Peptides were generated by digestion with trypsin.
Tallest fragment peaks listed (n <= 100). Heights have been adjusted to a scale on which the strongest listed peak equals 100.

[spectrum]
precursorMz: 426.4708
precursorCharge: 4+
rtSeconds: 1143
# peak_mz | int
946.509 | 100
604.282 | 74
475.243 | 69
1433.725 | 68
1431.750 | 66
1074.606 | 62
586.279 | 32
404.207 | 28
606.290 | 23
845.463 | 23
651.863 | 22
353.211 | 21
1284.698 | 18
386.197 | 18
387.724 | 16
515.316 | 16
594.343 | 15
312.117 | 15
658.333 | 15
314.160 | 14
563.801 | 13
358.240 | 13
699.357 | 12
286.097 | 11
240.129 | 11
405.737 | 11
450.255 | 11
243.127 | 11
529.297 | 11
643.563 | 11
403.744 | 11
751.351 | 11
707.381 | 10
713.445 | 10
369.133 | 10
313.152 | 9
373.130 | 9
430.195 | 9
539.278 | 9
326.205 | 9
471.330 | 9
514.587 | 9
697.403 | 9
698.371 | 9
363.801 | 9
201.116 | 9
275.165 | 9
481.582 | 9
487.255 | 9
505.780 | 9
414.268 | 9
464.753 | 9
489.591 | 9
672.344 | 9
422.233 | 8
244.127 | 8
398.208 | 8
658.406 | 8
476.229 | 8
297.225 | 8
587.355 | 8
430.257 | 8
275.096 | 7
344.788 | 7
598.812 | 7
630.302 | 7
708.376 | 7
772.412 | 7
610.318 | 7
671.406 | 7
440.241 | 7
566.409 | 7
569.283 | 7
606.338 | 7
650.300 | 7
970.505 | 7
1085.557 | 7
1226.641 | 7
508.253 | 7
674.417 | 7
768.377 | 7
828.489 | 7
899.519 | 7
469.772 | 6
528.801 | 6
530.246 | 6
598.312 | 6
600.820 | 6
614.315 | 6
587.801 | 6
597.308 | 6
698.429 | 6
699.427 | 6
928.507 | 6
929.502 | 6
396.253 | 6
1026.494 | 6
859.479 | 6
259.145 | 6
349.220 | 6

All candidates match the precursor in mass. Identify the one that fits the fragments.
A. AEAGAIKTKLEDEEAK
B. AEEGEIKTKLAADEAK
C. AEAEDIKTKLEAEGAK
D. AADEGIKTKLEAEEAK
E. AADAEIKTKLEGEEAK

The answer is C. Per candidate, the matched b and y ions number 2 for A, 5 for B, 9 for C, 1 for D and 4 for E.

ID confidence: secure
Assignments: 275.165 y3; 404.207 y4; 475.243 y5; 604.282 y6; 845.463 y8; 946.509 y9; 1074.606 y10; 594.343 y11^2; 651.863 y12^2; 1431.750 y13; 386.197 y4-H2O; 586.279 y6-H2O; 699.357 y7-H2O; 928.507 y9-H2O; 929.502 y9-NH3; 464.753 y9-H2O^2; 528.801 y10-H2O^2; 529.297 y10-NH3^2; 1284.698 y12-H2O; 707.381 y13-H2O^2; 244.127 a3; 358.240 internal KTK